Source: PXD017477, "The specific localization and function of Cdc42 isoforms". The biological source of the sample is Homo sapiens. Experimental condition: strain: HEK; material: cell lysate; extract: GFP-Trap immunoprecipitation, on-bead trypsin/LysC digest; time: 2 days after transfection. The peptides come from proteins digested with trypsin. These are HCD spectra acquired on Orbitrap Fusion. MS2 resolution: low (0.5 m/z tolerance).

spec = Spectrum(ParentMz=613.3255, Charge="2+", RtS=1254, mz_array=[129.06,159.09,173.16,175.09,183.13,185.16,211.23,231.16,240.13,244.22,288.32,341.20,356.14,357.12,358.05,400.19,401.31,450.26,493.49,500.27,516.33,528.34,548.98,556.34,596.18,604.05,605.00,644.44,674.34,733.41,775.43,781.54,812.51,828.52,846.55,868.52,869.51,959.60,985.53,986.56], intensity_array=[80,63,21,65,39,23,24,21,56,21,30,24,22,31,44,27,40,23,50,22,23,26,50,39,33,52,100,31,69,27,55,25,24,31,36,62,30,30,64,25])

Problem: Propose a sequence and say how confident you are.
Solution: {"NGWSHKDLLR": "99%"}

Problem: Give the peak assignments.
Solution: imm W = 159.09, y1 = 175.09, y2 = 288.32, b3-NH3 = 341.20, b3 = 358.05, y3 = 401.31, y4 = 516.33, y9(2+) = 556.34, p-H2O(2+) = 604.05, y5 = 644.44, y6 = 781.54, y7 = 868.52, y7 13C = 869.51